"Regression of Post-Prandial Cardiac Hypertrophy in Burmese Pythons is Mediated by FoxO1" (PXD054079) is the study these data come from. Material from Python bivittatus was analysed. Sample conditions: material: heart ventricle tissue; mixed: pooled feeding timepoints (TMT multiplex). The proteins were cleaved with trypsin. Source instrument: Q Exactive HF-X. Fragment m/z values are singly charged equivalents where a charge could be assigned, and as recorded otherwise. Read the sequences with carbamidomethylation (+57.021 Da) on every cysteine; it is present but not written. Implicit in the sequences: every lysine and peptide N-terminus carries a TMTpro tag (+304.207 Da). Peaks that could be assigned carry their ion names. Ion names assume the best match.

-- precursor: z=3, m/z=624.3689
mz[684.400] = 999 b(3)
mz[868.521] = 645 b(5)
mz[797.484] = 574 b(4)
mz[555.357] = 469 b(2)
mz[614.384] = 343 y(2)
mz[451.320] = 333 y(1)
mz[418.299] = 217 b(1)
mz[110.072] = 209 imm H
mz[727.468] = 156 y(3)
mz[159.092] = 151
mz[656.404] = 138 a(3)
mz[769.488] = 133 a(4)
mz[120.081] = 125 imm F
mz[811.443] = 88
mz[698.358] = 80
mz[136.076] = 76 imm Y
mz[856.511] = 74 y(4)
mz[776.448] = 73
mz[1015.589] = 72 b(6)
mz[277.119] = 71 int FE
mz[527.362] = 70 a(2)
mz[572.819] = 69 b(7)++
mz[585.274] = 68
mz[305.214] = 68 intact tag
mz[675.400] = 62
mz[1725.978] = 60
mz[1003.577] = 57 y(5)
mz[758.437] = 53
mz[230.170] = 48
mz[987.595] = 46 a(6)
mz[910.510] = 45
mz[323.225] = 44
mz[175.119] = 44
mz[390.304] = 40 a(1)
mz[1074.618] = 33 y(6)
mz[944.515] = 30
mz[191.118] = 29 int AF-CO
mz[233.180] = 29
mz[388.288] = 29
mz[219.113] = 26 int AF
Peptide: IHELAFELYK [99%]
Formula: C77[13C]14H141N15[15N]4O22 | Theoretical neutral mass: 1870.0850 Da | Mass error: -0.1 ppm | Source protein: glutamine--fructose-6-phosphate transaminase (isomerizing) (GFPT2, A0A9F2QAF5) | Protein positions: 528-537 | Measured neutral mass: 1870.085 Da